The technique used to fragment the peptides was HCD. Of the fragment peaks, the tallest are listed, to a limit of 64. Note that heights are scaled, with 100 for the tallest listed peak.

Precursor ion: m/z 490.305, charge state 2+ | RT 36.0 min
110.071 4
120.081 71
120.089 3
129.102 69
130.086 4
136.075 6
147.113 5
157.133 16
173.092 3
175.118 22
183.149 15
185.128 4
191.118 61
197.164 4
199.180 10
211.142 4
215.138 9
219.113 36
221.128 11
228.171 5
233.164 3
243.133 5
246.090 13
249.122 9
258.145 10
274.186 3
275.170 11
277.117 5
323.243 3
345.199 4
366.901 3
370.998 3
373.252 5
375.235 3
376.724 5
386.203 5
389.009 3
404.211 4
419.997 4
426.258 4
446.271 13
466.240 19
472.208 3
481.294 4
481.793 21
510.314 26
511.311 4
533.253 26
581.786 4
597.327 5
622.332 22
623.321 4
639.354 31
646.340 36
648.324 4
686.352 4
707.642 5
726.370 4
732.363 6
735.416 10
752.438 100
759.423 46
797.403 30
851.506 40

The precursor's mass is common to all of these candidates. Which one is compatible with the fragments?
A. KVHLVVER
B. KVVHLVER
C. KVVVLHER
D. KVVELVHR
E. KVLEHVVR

E. How many b and y ions does each candidate match? 6 for A, 6 for B, 6 for C, 6 for D and 10 for E.

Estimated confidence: near certain, 99%
Marked peaks:
752.438  y6
851.506  y7
639.354  y5
510.314  y4
175.118  y1
622.332  y5-17
481.793  parent-17(2+)
735.416  y6-17
373.252  y3
228.171  b2
376.724  y6(2+)
211.142  b2-17
426.258  y7(2+)
110.071  imm. H
481.294  parent-18(2+)
345.199  b6-17(2+)
274.186  y2
323.243  b3-18